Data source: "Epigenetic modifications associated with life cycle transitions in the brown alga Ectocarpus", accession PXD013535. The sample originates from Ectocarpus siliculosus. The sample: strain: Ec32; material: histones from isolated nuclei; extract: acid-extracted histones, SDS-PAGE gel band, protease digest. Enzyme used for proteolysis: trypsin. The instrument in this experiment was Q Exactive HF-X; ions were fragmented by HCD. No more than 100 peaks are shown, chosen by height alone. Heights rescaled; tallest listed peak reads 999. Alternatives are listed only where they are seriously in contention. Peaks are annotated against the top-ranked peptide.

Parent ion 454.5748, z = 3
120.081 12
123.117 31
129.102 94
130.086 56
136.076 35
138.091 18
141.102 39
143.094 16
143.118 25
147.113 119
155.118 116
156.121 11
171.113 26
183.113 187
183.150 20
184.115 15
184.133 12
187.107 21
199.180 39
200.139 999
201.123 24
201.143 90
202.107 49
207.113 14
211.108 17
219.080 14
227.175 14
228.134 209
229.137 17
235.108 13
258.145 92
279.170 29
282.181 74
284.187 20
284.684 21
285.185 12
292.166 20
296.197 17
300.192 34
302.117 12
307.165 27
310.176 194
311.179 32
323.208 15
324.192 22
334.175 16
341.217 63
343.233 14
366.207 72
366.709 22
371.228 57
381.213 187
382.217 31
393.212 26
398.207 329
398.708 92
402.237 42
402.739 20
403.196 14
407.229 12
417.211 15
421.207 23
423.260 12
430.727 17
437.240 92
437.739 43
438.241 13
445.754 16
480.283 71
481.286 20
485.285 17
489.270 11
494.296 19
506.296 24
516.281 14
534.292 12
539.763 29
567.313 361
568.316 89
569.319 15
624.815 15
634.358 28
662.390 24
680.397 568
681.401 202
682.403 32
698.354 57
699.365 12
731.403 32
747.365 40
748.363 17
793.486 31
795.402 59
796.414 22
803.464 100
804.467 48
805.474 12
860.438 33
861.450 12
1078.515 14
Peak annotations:
- y6, 747.365
- y7, 860.438
- y7^2, 430.727
- y9, 1078.515
- y9^2, 539.763
- y11^2, 624.815
- b2, 171.113
- b4, 371.228
- y4-H2O, 485.285
- a2, 143.118
- a4, 343.233
- y6 iso1, 748.363
- y7 iso1, 861.450
Top hit: IGLSMIDEAEKR, probability 0.90
Modifications: none
Calculated mass: 1360.7021 Da
Matched intensity: 5%
Backbone bonds with an ion: 6 of 11
Protein: Cysteine synthase (CYS, D7G5F6)
Species: Ectocarpus siliculosus
Precursor neutral mass: 1360.703 Da
Further peaks fit a co-eluting peptide: LPGM(ox)LSFK/2 at m/z 454.75, with y1 147.113, y3 381.213, y4 494.296, y6 698.354, y7 795.402